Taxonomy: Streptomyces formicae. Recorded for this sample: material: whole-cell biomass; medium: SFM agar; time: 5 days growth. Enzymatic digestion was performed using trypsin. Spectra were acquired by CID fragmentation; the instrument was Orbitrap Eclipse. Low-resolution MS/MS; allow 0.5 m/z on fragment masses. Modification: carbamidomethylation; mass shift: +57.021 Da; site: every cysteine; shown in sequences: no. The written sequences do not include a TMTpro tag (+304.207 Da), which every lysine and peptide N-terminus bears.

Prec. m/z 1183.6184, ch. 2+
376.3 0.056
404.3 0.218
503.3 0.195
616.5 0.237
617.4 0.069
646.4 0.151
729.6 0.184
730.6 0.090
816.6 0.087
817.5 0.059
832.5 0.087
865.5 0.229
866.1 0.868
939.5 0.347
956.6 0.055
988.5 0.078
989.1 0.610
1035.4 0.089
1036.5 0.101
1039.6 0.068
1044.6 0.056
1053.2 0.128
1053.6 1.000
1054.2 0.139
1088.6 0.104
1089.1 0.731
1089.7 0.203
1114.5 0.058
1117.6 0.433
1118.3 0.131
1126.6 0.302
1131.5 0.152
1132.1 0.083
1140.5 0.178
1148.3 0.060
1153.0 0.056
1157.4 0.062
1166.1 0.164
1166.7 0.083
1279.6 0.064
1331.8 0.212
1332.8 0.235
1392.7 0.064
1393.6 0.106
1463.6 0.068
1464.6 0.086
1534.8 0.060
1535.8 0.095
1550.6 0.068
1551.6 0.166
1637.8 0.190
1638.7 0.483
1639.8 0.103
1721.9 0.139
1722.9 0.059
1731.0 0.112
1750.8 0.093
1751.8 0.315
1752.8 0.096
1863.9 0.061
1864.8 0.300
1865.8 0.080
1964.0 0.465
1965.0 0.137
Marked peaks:
  1035.4 y9
  1392.7 y12
  1463.6 y13
  1550.6 y14
  1637.8 y15
  1750.8 y16
  1863.9 y17
  404.3 b1
  503.3 b2
  616.5 b3
  729.6 b4
  816.6 b5
  1331.8 b10
  865.5 b13^2+
  939.5 b14^2+
  988.5 b15^2+
  1053.2 b16^2+
  1089.1 b17^2+
  1117.6 b18^2+
  956.6 b7-H2O
  376.3 a1
  617.4 b3 13C
  730.6 b4 13C
  817.5 b5 13C
Candidate: VVLLSSANSRPWDFVEAGD
Confidence: high, 99%
Elemental formula: C100[13C]7H165N25[15N]2O33
Calculated monoisotopic mass: 2365.2239 Da
Mass error: -0.7 ppm
Backbone bonds with an ion: 14 of 18
From protein: glycerophosphodiester phosphodiesterase (KY5_1352c, A0A291Q3N0)
Position in protein: 258-276
Neutral mass: 2365.222 Da
Specificity: one end was not made by the enzyme